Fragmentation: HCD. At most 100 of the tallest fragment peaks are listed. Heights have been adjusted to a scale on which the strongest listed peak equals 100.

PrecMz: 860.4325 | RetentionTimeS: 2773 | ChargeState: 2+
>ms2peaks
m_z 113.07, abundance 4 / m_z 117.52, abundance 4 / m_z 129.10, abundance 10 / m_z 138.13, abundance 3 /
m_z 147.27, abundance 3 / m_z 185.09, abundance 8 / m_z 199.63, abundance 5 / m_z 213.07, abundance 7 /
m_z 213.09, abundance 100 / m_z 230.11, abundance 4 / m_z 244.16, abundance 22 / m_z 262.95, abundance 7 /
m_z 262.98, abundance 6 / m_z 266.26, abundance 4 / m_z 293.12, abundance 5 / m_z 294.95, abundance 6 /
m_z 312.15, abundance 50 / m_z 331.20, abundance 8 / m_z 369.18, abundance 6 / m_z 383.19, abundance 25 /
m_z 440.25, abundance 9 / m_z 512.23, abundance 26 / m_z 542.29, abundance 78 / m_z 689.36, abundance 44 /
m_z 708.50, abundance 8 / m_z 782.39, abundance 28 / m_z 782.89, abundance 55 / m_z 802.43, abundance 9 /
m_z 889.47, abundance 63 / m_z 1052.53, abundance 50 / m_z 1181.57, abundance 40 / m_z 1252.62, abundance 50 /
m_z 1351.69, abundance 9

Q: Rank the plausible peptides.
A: GVPDVAEYSLFPNSPK
Confidence in the match: very strong, 99%

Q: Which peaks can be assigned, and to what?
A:
m/z 213.09: int PD
m/z 542.29: y5
m/z 889.47: y8
m/z 1052.53: y9
m/z 312.15: int VPD
m/z 1252.62: y11
m/z 689.36: y6
m/z 1181.57: y10
m/z 782.39: y14++
m/z 512.23: int PDVAE
m/z 383.19: int PDVA
m/z 244.16: y2
m/z 129.10: a2
m/z 802.43: y7
m/z 1351.69: y12
m/z 331.20: y3
m/z 185.09: int SP
m/z 369.18: b4

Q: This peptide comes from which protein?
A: Matrilysin (MMP7, P09237), residues 88 to 103.

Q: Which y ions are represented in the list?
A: y2, y3, y5, y6, y7, y8, y9, y10, y11, y12 and y14.